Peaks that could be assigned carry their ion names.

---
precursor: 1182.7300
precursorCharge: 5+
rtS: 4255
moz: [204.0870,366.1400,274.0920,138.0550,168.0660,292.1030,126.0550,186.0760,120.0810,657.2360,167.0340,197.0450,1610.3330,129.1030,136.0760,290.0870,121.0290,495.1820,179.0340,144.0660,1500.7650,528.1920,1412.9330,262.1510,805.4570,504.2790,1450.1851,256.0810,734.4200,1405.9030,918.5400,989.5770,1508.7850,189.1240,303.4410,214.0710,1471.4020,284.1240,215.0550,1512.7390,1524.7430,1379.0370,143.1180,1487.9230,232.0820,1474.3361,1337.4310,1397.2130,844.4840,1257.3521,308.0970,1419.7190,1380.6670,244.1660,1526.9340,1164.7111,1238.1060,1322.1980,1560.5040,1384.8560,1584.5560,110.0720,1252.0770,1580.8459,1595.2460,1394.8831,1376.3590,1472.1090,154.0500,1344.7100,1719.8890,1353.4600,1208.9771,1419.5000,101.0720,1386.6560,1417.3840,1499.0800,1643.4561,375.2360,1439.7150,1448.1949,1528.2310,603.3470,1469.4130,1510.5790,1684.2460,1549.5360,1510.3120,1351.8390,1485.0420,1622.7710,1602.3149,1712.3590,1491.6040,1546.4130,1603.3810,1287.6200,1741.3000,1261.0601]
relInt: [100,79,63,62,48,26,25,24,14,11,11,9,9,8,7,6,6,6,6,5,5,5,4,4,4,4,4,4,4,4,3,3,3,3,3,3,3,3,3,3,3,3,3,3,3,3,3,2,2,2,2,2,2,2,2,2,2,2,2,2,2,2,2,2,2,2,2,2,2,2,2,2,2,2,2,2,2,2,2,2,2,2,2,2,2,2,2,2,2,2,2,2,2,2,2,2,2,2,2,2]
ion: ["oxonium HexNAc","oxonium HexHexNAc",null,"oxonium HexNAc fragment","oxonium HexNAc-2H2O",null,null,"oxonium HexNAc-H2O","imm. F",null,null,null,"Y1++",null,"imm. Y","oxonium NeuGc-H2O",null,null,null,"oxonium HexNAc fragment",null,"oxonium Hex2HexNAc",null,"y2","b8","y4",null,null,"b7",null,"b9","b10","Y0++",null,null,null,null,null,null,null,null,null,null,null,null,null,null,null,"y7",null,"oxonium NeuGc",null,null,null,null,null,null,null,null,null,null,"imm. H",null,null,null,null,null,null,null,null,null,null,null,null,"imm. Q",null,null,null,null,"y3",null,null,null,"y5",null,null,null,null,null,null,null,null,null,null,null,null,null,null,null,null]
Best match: VVHAVEVALATFNAESNGSYLQLVEISR, glycosylated (about 2893 Da of glycan, composition uncertain)
Reliability: very likely, 90%
Neutral mass: 5908.614 Da

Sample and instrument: Species listed for the study: Homo sapiens and Mycobacterium tuberculosis H37Rv. Proof-of-concept study testing whether pulmonary tuberculosis can be diagnosed from exhaled breath condensate (EBC) by detecting Mycobacterium tuberculosis lipids, lipoarabinomannan and proteins. Label-free proteomics compared individual EBCs from smear-positive adult TB patients and culture- or smear-positive children with healthy adults, healthy children and adults with bacterial pneumonia, and followed some children during anti-TB treatment. Experimental condition: material: exhaled breath condensate; extract: total protein, trypsin digest. Cleaved with trypsin. These spectra were measured on Q Exactive HF-X.